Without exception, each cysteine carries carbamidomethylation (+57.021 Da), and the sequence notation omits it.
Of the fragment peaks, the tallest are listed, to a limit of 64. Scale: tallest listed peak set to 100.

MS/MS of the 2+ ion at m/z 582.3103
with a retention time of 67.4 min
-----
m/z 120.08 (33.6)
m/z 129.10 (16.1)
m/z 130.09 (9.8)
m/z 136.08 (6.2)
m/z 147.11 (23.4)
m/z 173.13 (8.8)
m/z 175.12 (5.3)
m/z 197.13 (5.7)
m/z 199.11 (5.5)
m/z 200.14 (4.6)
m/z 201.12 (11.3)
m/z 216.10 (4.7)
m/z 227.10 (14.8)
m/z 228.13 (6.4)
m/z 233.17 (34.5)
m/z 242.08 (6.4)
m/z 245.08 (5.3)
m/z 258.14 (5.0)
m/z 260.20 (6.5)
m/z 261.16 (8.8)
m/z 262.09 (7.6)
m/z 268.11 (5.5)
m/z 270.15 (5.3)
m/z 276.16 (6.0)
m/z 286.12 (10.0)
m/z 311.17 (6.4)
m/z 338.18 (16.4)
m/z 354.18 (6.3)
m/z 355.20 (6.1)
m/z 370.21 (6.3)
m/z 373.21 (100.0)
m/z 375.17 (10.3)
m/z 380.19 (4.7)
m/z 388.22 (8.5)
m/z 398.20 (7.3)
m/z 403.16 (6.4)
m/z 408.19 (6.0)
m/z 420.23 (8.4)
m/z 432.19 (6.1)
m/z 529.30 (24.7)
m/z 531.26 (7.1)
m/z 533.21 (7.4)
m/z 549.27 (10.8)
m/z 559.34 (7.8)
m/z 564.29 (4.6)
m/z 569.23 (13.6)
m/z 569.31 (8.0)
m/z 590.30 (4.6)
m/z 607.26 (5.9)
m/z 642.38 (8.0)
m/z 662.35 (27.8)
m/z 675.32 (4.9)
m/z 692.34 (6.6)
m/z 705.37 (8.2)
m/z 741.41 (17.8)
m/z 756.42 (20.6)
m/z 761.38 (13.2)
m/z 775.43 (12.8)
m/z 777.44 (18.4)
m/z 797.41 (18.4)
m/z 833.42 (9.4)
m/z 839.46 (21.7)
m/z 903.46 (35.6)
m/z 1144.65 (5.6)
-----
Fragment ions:
y1 +K 147.11
y2 +E 276.16
y3 +P 373.21
y5 +GV 529.30
y6 +I 642.38
y7 +N 756.42
y8 +M[Oxidation] 903.46
b2 +FL 261.16
b3 +M[Oxidation] 408.19
b6 +NIG 692.34
y1-H2O 129.10
y1-NH3 130.09
y2-H2O 258.14
y3-H2O 355.20
y7-NH3++ 370.21
y8-CH4SO 839.46
b6-NH3 675.32
a2 233.17
internal VP 197.13
internal PE-CO 199.11
internal NI-CO 200.14
internal PE 227.10
internal NI 228.13
internal M[Oxidation]N 262.09
internal LM[Oxidation]N 375.17
internal M[Oxidation]NIG 432.19
immonium F 120.08
Putative peptide: FLM[Oxidation]NIGVPEK
ID confidence: 99%
Calculated monoisotopic mass: 1162.6056 Da | Mass error: +0.4 ppm | Bonds covered: 8 of 9 | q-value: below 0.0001 | Protein: Ubiquitin carboxyl-terminal hydrolase (g.32156, A0A1B6FL35) | Residues: 16-25 | Observed mass: 1162.606 Da

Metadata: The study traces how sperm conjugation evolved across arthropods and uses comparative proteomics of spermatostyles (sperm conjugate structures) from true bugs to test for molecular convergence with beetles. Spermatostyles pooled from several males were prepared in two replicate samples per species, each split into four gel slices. The sample was digested using trypsin. The instrument used was Orbitrap Fusion Lumos.